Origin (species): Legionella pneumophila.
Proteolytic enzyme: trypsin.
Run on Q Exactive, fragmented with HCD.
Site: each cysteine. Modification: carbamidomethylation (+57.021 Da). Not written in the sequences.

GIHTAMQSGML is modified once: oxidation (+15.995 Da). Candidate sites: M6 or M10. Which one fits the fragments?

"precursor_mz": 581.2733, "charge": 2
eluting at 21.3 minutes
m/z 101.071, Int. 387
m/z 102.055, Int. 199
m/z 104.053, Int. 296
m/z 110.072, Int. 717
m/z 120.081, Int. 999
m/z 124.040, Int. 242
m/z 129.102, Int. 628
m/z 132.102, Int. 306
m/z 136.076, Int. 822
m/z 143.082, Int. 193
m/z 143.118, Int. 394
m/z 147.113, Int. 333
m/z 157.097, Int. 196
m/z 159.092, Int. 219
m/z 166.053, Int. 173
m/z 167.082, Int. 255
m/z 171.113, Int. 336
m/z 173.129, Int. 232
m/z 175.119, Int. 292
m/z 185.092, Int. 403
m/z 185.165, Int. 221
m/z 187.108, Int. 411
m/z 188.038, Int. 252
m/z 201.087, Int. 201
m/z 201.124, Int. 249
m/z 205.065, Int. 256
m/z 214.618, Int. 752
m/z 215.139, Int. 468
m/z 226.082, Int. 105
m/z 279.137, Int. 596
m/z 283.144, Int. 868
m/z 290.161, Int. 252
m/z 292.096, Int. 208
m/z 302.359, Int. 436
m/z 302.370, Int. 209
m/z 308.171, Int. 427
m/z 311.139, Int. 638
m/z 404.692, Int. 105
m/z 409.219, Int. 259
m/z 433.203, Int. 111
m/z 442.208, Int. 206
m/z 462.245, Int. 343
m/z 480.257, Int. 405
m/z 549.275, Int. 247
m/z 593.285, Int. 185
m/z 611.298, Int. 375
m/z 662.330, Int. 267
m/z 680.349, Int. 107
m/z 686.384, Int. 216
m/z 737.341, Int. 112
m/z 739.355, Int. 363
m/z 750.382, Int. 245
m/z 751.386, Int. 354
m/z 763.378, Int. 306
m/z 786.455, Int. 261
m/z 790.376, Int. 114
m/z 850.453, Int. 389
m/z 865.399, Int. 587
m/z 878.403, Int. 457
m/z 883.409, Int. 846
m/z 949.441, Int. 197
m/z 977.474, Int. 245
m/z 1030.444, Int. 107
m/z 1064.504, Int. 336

The location is M10: GIHTAMQSGM(ox)L. The fragment evidence, y2+ at 279.137, b6+ at 611.298 and b9+ at 883.409, agrees with M10 but not with M6.

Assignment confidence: 0.99
Peak assignments: 132.102 is y1+ +L, 279.137 is y2+ +M(ox), 171.113 is b2+ +GI, 308.171 is b3+ +H, 409.219 is b4+ +T, 480.257 is b5+ +A, 611.298 is b6+ +M, 739.355 is b7+ +Q, 883.409 is b9+ +SG, 442.208 is b9++, 1030.444 is b10+ +M(ox), 215.139 is y2-CH4SO+, 790.376 is y8-CH4SO+, 290.161 is b3-H2O+, 462.245 is b5-H2O+, 593.285 is b6-H2O+, 404.692 is b8-H2O++, 865.399 is b9-H2O+, 433.203 is b9-H2O++, 143.118 is a2+, 549.275 is precursor-CH4SO++, 292.096 is internal SGM(ox), 101.071 is imm Q, 104.053 is imm M, 110.072 is imm H